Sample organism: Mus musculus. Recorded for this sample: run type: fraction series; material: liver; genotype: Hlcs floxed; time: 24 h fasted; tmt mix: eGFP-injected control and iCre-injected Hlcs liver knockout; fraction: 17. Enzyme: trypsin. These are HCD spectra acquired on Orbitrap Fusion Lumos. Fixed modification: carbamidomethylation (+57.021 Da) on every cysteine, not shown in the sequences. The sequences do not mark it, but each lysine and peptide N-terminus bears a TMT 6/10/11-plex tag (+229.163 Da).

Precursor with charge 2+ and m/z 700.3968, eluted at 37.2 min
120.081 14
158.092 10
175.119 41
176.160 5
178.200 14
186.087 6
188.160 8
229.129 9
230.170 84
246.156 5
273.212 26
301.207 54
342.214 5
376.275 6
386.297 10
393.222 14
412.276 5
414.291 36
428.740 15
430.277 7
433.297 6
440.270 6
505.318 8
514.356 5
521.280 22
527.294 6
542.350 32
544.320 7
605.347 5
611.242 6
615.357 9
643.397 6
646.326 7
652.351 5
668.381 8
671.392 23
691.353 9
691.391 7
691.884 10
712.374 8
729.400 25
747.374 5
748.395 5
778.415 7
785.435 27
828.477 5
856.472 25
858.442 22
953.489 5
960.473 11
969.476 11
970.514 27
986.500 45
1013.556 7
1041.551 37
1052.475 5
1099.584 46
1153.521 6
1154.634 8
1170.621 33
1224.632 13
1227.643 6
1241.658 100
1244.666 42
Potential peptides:
1. AIQENANALAR (secure)
Matched intensity: 64%
Backbone bonds with an ion: 10 of 10
Precursor neutral mass: 1398.779 Da
Peptide ends: one end was not made by the enzyme
Peak identities: 175.119 -> y1 | 246.156 -> y2 | 430.277 -> y4 | 544.320 -> y5 | 615.357 -> y6 | 729.400 -> y7 | 858.442 -> y8 | 986.500 -> y9 | 1099.584 -> y10 | 301.207 -> b1 | 414.291 -> b2 | 542.350 -> b3 | 671.392 -> b4 | 785.435 -> b5 | 856.472 -> b6 | 970.514 -> b7 | 1041.551 -> b8 | 1154.634 -> b9 | 158.092 -> y1-17 | 229.129 -> y2-17 | 342.214 -> y3-17 | 527.294 -> y5-17 | 712.374 -> y7-17 | 969.476 -> y9-17 | 953.489 -> b7-17 | 273.212 -> a1 | 386.297 -> a2 | 514.356 -> a3 | 643.397 -> a4 | 828.477 -> a6 | 1013.556 -> a8 | 691.391 -> precursor-18^2 | 691.884 -> precursor-17^2 | 186.087 -> NA internal | 230.170 -> tag ion